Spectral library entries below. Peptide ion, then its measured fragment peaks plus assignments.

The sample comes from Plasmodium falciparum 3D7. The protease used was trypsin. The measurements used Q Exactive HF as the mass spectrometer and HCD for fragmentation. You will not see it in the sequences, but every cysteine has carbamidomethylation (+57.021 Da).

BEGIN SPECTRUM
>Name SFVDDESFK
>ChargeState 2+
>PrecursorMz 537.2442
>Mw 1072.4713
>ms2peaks
  84.0454:62 Imm-E-H2O
  84.0814:145 Imm-K-NH3
  86.0969:734
  87.0558:126
  88.0399:55 Imm-D
  97.0288:74
  102.0554:63 Imm-E
  110.0716:133
  120.0810:482 Imm-F
  129.1023:200 y1-H2O
  130.0863:96 y1-NH3
  133.0606:97
  136.0758:240
  147.1128:188 y1
  157.1335:75
  159.1125:51
  162.0911:83
  167.0559:114
  175.1187:105
  183.1131:64
  185.1647:43
  188.0706:85
  207.1128:999 a2
  235.1072:188 b2
  245.0768:45 internal DE
  294.1809:88 y2
  297.1605:113
  299.0613:228
  300.0618:247
  360.0293:45
  361.6826:65
  381.2127:102 y3
  400.2288:47
  416.0392:88
  510.2549:57 y4
  519.2115:91
  625.2784:95 y5
  740.3088:165 y6
  741.4086:55
  839.3792:173 y7
END SPECTRUM
Certainty: secure

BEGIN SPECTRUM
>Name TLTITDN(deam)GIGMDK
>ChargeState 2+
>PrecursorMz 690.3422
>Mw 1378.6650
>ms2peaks
  97.0287:71
  101.0711:170
  109.0284:377
  110.0708:60
  120.0805:114
  127.0388:246
  129.1019:215 y1-H2O
  130.0858:83 y1-NH3
  136.0754:204
  143.0804:60
  147.1124:139 y1
  155.0332:125
  173.0432:98
  175.1188:115
  183.1127:68
  187.1435:999 a2
  201.0386:194
  205.0465:94
  210.0253:68
  215.1385:366 b2
  220.6299:214
  262.1385:75 y2
  298.1744:192 b3-H2O
  316.1857:113 b3
  343.1614:92 internal N(deam)GIG
  450.2005:263 y4
  459.0723:82
  479.0740:74
  620.3060:162 y6
  651.3467:102
  681.3092:59
  735.3307:117 y7
  764.4313:93
  850.3636:75 y8
  893.4671:75
  951.4070:283 y9
  1022.4951:60
  1152.5288:62
  1165.5414:125 y11
  1166.5106:64
END SPECTRUM
Certainty: secure